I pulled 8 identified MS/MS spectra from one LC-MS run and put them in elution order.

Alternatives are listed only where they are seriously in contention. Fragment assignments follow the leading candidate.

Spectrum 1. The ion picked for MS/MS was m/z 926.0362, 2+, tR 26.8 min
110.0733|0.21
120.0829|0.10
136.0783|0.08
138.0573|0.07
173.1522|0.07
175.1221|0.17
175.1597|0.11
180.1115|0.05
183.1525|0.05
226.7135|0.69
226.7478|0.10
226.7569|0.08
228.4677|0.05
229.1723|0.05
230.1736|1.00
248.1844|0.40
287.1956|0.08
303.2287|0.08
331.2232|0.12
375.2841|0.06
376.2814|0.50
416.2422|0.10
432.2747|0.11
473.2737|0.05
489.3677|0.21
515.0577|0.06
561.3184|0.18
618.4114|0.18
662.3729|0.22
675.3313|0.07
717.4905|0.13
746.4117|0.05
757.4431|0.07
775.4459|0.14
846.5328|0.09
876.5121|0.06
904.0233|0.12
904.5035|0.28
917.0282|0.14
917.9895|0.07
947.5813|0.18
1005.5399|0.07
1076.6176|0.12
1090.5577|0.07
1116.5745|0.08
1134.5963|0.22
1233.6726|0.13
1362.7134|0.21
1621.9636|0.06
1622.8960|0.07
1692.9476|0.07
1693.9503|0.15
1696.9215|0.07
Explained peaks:
376.2814	y1
489.3677	y2
618.4114	y3
717.4905	y4
846.5328	y5
947.5813	y6
1076.6176	y7
331.2232	b1
432.2747	b2
561.3184	b3
662.3729	b4
775.4459	b5
904.5035	b6
1005.5399	b7
1134.5963	b8
1233.6726	b9
1362.7134	b10
757.4431	b5-H2O
1116.5745	b8-H2O
303.2287	a1
876.5121	a6
917.0282	precursor-H2O(2+)
230.1736	tag ion
Ranked matches: {"(tmt)-TTETLETEVEIK(tmt)": 0.99}

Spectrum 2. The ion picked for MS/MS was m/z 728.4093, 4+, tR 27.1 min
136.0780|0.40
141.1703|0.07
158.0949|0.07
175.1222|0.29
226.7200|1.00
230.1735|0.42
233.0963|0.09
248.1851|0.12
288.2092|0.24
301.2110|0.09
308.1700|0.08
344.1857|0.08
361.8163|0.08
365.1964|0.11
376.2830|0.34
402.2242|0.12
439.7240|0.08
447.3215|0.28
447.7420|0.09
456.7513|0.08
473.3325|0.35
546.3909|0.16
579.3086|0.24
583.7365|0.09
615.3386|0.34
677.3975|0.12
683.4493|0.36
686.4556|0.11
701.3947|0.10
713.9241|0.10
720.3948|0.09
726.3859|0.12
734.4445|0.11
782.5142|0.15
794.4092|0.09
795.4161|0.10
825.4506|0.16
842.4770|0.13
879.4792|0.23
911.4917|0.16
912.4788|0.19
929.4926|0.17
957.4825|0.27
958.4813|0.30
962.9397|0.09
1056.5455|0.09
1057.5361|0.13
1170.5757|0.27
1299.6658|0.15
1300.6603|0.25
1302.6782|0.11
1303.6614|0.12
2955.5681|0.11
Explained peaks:
376.2830	y1
447.3215	y2
546.3909	y3
683.4493	y4
782.5142	y5
677.3975	y10(2+)
402.2242	b2
615.3386	b4
842.4770	b6
929.4926	b7
825.4506	b6-NH3
911.4917	b7-H2O
912.4788	b7-NH3
230.1735	tag ion
Ranked matches: {"(tmt)-GDVNNISVGSGTNIQDNTLVHVAK(tmt)": 0.90}
From protein: Gamma carbonic anhydrase 2, mitochondrial (GAMMACA2, Q9C6B3) | Species: Arabidopsis thaliana

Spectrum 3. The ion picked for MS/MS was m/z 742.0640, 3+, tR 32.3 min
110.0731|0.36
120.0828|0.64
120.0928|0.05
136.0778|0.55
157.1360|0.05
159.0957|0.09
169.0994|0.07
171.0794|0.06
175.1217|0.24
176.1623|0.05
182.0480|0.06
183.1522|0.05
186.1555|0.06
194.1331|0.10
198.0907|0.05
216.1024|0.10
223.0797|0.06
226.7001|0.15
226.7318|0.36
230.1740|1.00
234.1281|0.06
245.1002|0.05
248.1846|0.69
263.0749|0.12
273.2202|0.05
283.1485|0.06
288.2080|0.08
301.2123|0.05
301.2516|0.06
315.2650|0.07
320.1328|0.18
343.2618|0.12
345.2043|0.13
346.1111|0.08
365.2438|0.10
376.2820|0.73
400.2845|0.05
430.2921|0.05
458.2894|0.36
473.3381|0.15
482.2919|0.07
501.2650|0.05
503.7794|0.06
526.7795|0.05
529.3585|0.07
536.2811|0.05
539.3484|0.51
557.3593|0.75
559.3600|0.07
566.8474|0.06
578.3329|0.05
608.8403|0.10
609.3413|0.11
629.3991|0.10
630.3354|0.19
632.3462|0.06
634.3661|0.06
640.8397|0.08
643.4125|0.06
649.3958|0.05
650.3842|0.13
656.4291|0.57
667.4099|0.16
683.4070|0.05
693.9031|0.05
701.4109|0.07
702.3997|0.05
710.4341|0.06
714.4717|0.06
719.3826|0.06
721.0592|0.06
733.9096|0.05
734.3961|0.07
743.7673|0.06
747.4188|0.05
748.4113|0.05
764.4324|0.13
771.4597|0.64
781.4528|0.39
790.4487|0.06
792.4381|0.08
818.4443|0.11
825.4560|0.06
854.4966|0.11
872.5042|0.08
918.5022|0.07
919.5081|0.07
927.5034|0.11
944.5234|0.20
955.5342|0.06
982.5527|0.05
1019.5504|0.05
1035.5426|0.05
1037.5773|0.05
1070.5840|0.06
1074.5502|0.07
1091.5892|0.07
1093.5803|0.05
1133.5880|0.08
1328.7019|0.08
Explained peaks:
376.2820	y1
539.3484	y2
667.4099	y3
781.4528	y4
944.5234	y5
1091.5892	y6
345.2043	b1
458.2894	b2
557.3593	b3
656.4291	b4
771.4597	b5
918.5022	b6
1019.5504	b7
1133.5880	b8
649.3958	y3-H2O
650.3842	y3-NH3
764.4324	y4-NH3
927.5034	y5-NH3
854.4966	b6-CH4SO
955.5342	b7-CH4SO
430.2921	a2
529.3585	a3
198.0907	internal TN-H2O
216.1024	internal TN
263.0749	internal DM(ox)
120.0828	immonium F
136.0778	immonium Y
230.1740	tag ion
919.5081	b6+i
Ranked matches: {"(tmt)-DLVVDM(ox)TNFYNQYK(tmt)": 0.99}

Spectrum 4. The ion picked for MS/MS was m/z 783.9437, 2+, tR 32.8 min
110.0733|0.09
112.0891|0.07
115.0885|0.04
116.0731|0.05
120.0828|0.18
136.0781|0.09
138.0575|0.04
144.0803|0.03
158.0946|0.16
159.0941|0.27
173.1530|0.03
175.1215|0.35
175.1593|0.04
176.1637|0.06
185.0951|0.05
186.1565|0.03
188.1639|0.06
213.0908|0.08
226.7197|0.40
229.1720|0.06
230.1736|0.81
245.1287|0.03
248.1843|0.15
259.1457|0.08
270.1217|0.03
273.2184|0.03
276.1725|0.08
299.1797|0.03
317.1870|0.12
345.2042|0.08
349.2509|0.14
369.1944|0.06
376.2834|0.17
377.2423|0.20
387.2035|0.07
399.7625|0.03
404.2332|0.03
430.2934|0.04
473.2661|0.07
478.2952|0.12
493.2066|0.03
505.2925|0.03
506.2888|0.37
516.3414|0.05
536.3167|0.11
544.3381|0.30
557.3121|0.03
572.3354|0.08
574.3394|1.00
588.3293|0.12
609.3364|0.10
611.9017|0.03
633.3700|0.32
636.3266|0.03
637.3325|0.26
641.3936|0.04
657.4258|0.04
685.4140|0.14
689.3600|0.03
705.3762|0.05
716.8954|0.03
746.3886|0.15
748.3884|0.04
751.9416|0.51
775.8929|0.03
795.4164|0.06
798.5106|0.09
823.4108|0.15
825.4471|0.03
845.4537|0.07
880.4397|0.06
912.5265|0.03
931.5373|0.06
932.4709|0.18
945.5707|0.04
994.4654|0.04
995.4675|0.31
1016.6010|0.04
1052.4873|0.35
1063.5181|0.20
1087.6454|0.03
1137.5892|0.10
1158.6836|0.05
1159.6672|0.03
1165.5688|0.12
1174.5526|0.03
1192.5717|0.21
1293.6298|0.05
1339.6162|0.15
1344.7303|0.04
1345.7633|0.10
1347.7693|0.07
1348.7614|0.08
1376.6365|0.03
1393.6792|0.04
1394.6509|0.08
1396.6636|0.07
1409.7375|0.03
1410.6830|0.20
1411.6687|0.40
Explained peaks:
175.1215	y1
345.2042	b1
473.2661	b2
572.3354	b3
685.4140	b4
798.5106	b5
945.5707	b6
1016.6010	b7
1087.6454	b8
158.0946	y1-NH3
245.1287	y2-NH3
705.3762	y7-CH4SO
931.5373	y9-CH4SO
1158.6836	y11-CH4SO
544.3381	a3
657.4258	a4
751.9416	precursor-CH4SO(2+)
112.0891	immonium R-NH3
120.0828	immonium F
230.1736	tag ion
Ranked matches: {"(tmt)-DQVLLFAAM(ox)ASR": 0.90}
Likely also present: (tmt)-FEMWGDGLQTR (2+), giving y2 276.1725, y3 404.2332, b2 506.2888, y5 574.3394, b3 637.3325, y6 689.3600, y7 746.3886, b4 823.4108, b5 880.4397, y8 932.4709, b6 995.4675, b7 1052.4873, y9 1063.5181, b8 1165.5688, y10 1192.5717, b9 1293.6298

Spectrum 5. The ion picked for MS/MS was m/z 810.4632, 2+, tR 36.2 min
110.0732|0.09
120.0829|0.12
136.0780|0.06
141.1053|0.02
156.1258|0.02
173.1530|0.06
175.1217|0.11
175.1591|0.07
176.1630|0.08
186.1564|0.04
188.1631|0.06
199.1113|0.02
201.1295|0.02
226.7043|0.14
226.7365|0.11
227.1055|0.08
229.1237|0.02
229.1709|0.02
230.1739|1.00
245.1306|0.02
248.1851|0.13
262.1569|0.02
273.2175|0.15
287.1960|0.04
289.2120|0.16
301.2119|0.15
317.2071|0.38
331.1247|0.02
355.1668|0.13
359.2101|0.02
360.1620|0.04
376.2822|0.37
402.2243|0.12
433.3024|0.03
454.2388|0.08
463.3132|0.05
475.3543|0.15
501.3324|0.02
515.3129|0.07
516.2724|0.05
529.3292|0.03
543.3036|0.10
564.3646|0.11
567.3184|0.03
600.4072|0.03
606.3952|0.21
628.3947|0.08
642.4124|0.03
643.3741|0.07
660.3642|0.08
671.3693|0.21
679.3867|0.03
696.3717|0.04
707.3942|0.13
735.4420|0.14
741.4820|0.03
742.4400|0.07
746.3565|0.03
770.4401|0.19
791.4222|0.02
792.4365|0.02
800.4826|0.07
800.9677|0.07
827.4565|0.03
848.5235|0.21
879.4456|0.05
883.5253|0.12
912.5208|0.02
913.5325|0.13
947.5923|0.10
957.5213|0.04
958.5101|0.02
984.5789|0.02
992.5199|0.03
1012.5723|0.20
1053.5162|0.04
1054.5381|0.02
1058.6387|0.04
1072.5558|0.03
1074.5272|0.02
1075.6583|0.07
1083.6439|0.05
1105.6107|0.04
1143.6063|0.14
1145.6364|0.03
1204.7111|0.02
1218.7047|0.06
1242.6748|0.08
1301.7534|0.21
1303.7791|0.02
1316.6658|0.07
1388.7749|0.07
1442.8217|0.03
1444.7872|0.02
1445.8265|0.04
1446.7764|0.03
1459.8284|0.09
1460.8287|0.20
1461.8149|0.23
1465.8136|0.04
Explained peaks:
175.1217	y1
262.1569	y2
707.3942	y6
879.4456	y8
992.5199	y9
1105.6107	y10
1218.7047	y11
287.1960	b1
402.2243	b2
515.3129	b3
628.3947	b4
741.4820	b5
913.5325	b7
1083.6439	b9
245.1306	y2-NH3
600.4072	a4
120.0829	immonium F
230.1739	tag ion
Ranked matches: {"(tmt)-GDLLLGDVAFQSR": 0.99}

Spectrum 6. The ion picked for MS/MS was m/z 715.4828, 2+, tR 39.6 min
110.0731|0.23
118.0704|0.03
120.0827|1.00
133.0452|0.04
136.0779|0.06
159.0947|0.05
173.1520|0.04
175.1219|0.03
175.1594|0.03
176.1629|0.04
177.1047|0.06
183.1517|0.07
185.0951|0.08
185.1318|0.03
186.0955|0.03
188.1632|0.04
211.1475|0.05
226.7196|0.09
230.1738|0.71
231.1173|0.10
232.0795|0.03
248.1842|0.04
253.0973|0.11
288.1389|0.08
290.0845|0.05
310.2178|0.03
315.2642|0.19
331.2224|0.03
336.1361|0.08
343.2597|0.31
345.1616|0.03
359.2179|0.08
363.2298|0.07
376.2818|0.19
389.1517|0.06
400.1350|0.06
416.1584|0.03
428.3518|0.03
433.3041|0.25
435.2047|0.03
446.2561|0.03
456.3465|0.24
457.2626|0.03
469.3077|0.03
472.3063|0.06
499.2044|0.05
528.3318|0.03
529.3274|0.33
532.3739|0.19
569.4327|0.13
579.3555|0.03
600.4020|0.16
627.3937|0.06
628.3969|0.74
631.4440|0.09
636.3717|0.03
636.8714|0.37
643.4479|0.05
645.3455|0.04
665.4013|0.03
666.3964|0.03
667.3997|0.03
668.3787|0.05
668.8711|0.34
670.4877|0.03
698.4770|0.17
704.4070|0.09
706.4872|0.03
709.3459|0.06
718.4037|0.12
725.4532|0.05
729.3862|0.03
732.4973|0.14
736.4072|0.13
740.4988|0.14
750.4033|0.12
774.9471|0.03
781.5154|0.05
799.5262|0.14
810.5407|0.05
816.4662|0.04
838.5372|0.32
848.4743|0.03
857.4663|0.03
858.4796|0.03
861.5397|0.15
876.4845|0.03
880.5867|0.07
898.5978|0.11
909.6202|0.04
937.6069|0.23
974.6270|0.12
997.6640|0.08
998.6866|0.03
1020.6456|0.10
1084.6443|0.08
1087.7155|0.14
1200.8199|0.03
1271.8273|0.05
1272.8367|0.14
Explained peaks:
376.2818	y1
433.3041	y2
532.3739	y3
631.4440	y4
732.4973	y5
861.5397	y6
974.6270	y7
1087.7155	y8
343.2597	b1
456.3465	b2
569.4327	b3
698.4770	b4
799.5262	b5
898.5978	b6
997.6640	b7
781.5154	b5-H2O
880.5867	b6-H2O
315.2642	a1
428.3518	a2
670.4877	a4
706.4872	precursor-H2O(2+)
230.1738	tag ion
Ranked matches: {"(tmt)-ILLETVVGK(tmt)": 0.99}

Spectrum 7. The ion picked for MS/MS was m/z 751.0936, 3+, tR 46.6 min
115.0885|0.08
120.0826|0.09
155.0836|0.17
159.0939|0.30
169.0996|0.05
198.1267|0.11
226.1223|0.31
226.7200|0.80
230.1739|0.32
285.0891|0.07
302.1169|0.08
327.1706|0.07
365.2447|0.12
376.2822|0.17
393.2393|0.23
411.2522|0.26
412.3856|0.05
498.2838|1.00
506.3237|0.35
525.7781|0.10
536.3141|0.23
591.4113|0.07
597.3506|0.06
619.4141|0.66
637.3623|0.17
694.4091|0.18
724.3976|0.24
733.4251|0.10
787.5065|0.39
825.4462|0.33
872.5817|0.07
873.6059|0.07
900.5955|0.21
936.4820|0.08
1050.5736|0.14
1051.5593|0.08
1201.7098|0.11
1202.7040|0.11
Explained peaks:
376.2822	y1
536.3141	y2
637.3623	y3
724.3976	y4
825.4462	y5
1050.5736	y7
525.7781	y7(2+)
393.2393	b1
506.3237	b2
619.4141	b3
787.5065	b5
900.5955	b6
1201.7098	b8
936.4820	y6-NH3
365.2447	a1
591.4113	a3
169.0996	internal PA
198.1267	internal PQ-CO
226.1223	internal PQ
302.1169	internal WD
327.1706	internal PQT
159.0939	immonium W
230.1739	tag ion
1051.5593	y7+i
1202.7040	b8+i
Ranked matches: {"(tmt)-YLLPALWDPQTSTC(cam)K(tmt)": 0.99}

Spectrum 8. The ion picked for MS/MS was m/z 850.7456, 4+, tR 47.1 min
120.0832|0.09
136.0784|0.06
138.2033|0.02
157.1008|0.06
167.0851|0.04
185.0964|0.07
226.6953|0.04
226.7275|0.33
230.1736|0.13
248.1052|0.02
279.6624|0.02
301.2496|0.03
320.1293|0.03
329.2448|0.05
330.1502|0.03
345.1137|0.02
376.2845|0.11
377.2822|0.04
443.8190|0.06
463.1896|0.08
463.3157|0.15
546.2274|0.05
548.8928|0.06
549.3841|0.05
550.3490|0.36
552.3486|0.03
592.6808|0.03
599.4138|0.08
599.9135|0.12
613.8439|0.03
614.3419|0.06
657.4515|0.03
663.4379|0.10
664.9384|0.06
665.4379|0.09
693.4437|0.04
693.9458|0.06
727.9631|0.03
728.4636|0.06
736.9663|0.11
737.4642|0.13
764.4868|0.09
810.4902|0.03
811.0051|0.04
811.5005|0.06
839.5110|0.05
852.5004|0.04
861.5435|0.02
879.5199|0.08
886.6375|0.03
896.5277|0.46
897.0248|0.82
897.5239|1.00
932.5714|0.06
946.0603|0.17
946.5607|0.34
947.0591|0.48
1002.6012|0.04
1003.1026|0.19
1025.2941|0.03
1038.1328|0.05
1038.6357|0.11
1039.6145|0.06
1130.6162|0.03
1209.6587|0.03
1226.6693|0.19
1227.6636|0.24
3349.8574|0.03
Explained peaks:
376.2845	y1
463.3157	y2
550.3490	y3
663.4379	y4
764.4868	y5
879.5199	y6
1226.6693	y9
613.8439	y9(2+)
329.2448	b1
886.6375	b4
443.8190	b4(2+)
548.8928	b6(2+)
599.4138	b7(2+)
664.9384	b8(2+)
693.4437	b9(2+)
736.9663	b10(2+)
810.4902	b11(2+)
896.5277	b13(2+)
946.0603	b14(2+)
1002.6012	b15(2+)
1038.1328	b16(2+)
1209.6587	y9-NH3
727.9631	b10-H2O(2+)
728.4636	b10-NH3(2+)
301.2496	a1
320.1293	internal FGD
463.1896	internal PSYD
120.0832	immonium F
136.0784	immonium Y
230.1736	tag ion
377.2822	y1+i
599.9135	b7(2+)+i
665.4379	b8(2+)+i
737.4642	b10(2+)+i
811.0051	b11(2+)+i
811.5005	b11(2+)+2i
897.0248	b13(2+)+i
897.5239	b13(2+)+2i
946.5607	b14(2+)+i
947.0591	b14(2+)+2i
1038.6357	b16(2+)+i
1227.6636	y9+i
Ranked matches: {"(tmt)-VISK(tmt)PLTMGSFGDVLAVPSYDTISSK(tmt)": 0.99}

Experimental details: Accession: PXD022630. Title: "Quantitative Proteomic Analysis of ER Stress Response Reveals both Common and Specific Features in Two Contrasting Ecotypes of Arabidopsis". Species sampled: Arabidopsis thaliana. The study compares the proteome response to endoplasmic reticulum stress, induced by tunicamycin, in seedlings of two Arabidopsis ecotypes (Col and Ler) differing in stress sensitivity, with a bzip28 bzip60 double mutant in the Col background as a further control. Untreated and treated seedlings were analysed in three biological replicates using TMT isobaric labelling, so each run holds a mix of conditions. Sample conditions: material: whole seedlings. Enzyme used for proteolysis: trypsin. Instrument and fragmentation method: Q Exactive, HCD.